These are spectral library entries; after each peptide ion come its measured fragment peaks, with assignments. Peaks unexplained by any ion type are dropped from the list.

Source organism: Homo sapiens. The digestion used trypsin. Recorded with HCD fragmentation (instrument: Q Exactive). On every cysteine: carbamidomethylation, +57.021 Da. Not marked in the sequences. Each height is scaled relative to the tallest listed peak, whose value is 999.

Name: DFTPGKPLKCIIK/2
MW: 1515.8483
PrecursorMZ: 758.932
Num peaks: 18
129.102 457 y1-H2O+
130.086 93 y1-NH3+
147.113 203 y1+
186.123 101 int GK
235.107 419 a2+
260.197 226 y2+
263.102 489 b2+
283.176 477 int PGK
364.150 153 b3+
499.266 350 int PLKC
577.359 999 y10++
612.351 241 int PLKCI
627.882 208 y11++
725.437 136 int PLKCII
749.930 126 prec-H2O++
871.541 768 y7+
1056.655 134 y9+
1153.710 769 y10+
How sure: 99%

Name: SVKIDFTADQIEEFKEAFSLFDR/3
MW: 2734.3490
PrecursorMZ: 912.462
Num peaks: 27
101.071 267 immonium Q
120.081 855 immonium F
159.113 595 a2+
173.092 187 int TA
175.119 570 y1+
201.123 256 int SL
315.202 192 b3+
410.275 205 b4-H2O+
428.287 598 b4+
637.330 561 y5+
784.400 368 y6+
850.425 730 y21+++
855.436 622 y7+
937.452 235 y15++
972.967 237 y16++
973.471 381 y16++ isotope
984.478 910 y8+
1023.491 433 y17++
1023.992 606 y17++ isotope
1097.024 485 y18++
1112.573 556 y9+
1154.542 999 y19++
1211.084 666 y20++
1259.638 504 y10+
1388.677 194 y11+
1389.682 245 y11+ isotope
1517.726 559 y12+
How sure: 99%